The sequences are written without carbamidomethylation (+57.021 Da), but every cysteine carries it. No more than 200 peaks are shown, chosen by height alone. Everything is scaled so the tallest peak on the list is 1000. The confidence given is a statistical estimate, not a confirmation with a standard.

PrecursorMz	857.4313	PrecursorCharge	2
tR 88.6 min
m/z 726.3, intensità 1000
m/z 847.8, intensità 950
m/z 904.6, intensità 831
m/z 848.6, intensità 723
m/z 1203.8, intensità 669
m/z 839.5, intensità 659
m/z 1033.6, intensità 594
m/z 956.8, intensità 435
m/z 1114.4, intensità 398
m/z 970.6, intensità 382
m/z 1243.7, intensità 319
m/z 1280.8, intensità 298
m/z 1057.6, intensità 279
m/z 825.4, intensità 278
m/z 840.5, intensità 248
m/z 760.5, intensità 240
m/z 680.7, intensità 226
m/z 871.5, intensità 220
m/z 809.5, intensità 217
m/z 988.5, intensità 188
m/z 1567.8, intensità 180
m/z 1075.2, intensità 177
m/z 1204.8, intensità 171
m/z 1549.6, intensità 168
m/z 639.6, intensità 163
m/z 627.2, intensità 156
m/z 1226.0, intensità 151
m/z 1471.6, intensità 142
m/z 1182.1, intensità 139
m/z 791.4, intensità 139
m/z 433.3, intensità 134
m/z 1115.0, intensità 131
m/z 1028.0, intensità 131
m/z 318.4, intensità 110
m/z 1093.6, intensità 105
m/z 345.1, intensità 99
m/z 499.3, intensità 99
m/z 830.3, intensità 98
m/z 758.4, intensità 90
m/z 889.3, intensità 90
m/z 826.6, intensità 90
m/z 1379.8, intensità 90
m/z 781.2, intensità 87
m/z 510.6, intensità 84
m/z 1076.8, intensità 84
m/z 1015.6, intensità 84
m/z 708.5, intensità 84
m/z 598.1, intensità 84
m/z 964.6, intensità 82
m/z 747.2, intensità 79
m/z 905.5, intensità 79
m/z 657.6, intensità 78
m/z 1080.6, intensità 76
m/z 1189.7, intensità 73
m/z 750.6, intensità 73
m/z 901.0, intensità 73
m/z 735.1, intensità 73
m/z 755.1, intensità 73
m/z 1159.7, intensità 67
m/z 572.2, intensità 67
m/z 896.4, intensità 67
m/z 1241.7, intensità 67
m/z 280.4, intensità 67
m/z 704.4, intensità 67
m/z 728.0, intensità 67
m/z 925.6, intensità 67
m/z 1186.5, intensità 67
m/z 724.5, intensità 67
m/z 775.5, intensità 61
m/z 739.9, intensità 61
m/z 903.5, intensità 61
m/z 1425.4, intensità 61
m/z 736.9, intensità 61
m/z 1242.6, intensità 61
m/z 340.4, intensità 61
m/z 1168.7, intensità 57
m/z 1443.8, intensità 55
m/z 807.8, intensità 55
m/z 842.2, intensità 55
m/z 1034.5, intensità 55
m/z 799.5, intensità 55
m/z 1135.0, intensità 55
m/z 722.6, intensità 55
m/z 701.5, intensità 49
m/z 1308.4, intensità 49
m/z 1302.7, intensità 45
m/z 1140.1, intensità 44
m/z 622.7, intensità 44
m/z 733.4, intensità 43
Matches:
- IEDIEGTMVSNLAGMK[Label:13C(6)] (99%)
Modified residues: a heavy SILAC label on K16; Formula: C65[13C]6H122N18O26S2; Share of listed intensity explained: 28%; Species: Saccharomyces cerevisiae; Order not shown by the fragments: I1-E2, D3-I4, S10-N11, A13-K16
Explained peaks:
726.3,y7
956.8,y9
1114.4,y11
970.6,b9-H2O
1243.7,y12
1057.6,y10
825.4,y8
871.5,b8-H2O
988.5,b9
1471.6,y14
758.4,b7
889.3,b8
708.5,y7-H2O
1189.7,b11
572.2,a5
340.4,b3-H2O
1302.7,b12

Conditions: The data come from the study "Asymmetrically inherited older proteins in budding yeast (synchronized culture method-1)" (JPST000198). The sample derives from Saccharomyces cerevisiae. The proteins were cleaved with trypsin. Data acquired on LTQ Orbitrap. Low-resolution MS/MS; allow 0.5 m/z on fragment masses.